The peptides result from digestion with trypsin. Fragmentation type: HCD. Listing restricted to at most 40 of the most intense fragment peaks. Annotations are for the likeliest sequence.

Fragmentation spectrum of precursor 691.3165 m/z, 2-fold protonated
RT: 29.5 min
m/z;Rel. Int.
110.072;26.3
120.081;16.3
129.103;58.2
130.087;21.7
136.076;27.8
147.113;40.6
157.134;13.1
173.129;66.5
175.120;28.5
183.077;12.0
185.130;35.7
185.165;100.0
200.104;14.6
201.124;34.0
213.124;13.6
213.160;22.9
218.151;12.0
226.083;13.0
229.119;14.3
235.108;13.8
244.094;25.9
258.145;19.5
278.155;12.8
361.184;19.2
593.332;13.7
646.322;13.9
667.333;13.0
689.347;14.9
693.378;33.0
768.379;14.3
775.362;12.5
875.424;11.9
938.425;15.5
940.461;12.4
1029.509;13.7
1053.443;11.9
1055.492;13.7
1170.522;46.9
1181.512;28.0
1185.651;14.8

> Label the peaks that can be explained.
| m/z | ion |
|---|---|
| 175.12 | y1 |
| 361.18 | y3 |
| 646.32 | y6 |
| 775.36 | y7 |
| 938.43 | y8 |
| 1181.51 | y11 |
| 201.12 | b2 |
| 258.15 | b3 |
| 173.13 | a2 |
| 244.09 | internal-GAD |
| 136.08 | imm(Y) |

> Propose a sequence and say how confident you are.
1. SIGADYEVADGER (prob. 99%)

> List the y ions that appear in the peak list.
y1, y3, y6, y7, y8 and y11.

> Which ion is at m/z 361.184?
The signal at m/z 361.184 is annotated y3: the last 3 residues (GER), charge 1+.

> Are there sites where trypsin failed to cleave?
No missed cleavages.

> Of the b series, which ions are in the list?
b2 and b3.